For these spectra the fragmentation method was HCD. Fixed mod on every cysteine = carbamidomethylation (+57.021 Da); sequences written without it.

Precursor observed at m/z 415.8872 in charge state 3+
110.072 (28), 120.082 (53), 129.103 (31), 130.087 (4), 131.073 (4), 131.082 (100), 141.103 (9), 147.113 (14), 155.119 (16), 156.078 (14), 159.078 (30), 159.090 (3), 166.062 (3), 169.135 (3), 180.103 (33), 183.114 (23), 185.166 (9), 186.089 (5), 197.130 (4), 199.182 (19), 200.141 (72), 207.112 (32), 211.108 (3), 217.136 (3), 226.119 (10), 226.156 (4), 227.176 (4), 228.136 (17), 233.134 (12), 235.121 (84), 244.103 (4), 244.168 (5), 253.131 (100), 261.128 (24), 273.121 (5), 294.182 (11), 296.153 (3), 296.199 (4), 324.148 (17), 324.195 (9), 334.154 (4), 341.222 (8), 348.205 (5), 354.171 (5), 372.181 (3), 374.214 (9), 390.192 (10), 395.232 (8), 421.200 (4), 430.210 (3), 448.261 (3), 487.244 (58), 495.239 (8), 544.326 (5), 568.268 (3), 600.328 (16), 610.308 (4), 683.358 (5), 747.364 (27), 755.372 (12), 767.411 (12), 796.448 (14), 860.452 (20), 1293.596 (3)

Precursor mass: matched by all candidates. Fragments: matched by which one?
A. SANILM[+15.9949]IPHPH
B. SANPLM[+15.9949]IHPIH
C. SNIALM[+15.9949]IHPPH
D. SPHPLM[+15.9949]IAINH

Option A. Matched b and y fragment ions: 9 for A, 3 for B, 6 for C and 1 for D.

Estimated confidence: 0.99
Assigned peaks:
y2: 253.131
a2: 131.082
y2-18: 235.121
y4: 487.244
b2: 159.078
imm H: 110.072
y6: 747.364
y7: 860.452
y5: 600.328
y1: 156.078
y7-64: 796.448
y3: 390.192
int ILM[+15.9949]: 374.214
int M[+15.9949]IPH: 495.239
int NIL: 341.222
b3: 273.121
int IPH: 348.205
y3-18: 372.181